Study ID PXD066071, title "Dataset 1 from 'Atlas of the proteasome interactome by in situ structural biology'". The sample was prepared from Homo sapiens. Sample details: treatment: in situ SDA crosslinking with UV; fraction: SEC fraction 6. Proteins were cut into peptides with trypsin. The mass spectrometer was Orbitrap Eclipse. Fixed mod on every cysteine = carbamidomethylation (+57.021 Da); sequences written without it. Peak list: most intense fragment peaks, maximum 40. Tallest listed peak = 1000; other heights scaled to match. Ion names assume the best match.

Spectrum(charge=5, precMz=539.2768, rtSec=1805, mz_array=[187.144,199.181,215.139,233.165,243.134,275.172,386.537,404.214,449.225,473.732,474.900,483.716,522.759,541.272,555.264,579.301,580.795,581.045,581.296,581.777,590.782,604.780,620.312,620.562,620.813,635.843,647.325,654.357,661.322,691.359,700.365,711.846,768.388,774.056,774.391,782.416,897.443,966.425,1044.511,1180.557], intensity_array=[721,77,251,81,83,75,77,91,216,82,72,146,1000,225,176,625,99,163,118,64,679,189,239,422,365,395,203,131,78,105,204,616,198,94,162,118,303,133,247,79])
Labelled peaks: y3 +GAK at 275.17, y4 +E at 404.21, y5 +H at 541.27, y6 +L at 654.36, y7 +Q at 782.42, y8 +D at 897.44, y8^2 at 449.23, y9 +F at 1044.51, y9^2 at 522.76, y10^2 +L at 579.30, y10^3 at 386.54, y11^2 +L at 635.84, y12^2 +E at 700.37, y20^3 at 774.06, b2 +TI at 215.14, b9^2 at 473.73, b10^2 +Y at 555.26, b11 +A at 1180.56, b11^2 at 590.78, b12^2 +L at 647.33, b13^2 +E at 711.85, b13^3 at 474.90, b14^2 +L at 768.39, y12-H2O^2 at 691.36, b11-H2O^2 at 581.78, a2 at 187.14, int LE at 243.13, y20^3 iso1 at 774.39
ID: TISAPHMHAYALELLFDQLHEGAK, 99%
PTMs: none; Chemical formula: C122H186N32O35S; Protein's organism: Homo sapiens; Neutral mass: 2691.348 Da; Termini: one end was not made by the enzyme; Stretches of unproven order: T1-I2, S3-A4, P5-A9, G22-K24